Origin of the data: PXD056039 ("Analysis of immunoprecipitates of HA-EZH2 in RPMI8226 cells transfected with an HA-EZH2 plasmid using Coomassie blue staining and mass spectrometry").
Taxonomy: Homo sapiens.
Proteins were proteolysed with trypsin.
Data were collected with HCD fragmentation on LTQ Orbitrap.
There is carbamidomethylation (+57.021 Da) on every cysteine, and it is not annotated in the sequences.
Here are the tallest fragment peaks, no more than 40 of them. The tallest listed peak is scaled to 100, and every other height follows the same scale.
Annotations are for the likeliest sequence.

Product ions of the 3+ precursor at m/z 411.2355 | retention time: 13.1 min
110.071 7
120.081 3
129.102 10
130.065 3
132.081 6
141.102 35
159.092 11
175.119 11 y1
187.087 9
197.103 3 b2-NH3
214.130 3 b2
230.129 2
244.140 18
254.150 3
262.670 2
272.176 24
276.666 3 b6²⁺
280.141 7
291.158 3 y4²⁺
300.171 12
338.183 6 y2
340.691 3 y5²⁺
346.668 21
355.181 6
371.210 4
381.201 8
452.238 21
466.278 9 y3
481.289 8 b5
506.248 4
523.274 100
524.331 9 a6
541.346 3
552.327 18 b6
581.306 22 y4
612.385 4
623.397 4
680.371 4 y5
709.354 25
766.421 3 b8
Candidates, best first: {"GRPLGAVDKYR": "very strong"}
Modifications: none
Theoretical neutral mass: 1230.6833 Da
Matched intensity: 23%
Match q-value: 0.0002
Species: Homo sapiens
Precursor neutral mass: 1230.685 Da
Order taken from the database: G1-R2, P3-G5